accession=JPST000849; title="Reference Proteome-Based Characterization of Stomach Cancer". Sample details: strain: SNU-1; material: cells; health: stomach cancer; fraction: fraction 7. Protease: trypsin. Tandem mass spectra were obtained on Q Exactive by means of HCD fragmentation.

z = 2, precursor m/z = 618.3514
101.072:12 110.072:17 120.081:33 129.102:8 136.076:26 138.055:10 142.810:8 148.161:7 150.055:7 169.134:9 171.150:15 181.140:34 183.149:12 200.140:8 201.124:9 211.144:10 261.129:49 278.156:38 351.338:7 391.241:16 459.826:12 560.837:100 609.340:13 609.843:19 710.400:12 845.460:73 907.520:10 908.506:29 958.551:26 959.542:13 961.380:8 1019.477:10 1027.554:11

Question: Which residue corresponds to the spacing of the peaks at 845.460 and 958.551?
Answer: Gap: 113.091 | Match: leucine or isoleucine (L/I) | Residue mass: 113.084

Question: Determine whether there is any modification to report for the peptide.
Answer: Affirmative: a heavy SILAC label on R2 and a heavy SILAC label on R10.

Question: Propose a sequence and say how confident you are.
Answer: DR[Label:13C(6)]IPVYSAFR[Label:13C(6)]
Chance of being right: 99%
Close rivals: nothing close

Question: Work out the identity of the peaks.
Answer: 120.081: imm F | 136.076: imm Y | 181.140: y1+ | 183.149: IP-CO internal | 211.144: IP internal | 261.129: b2-NH3+ | 278.156: b2+ | 391.241: b3+ | 560.837: y9++ | 609.340: parent-H2O++ | 609.843: parent-NH3++ | 845.460: y7+ | 908.506: b8+ | 958.551: y8+

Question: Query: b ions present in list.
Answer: b2, b3 and b8.

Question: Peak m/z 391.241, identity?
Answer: For m/z 391.241, the assignment is b3+: the first 3 residues (DRI), charge 1+.

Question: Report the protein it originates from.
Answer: Endonuclease domain-containing 1 protein (ENDOD1, O94919), residues 73 to 82.

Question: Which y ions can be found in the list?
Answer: y1, y7, y8 and y9.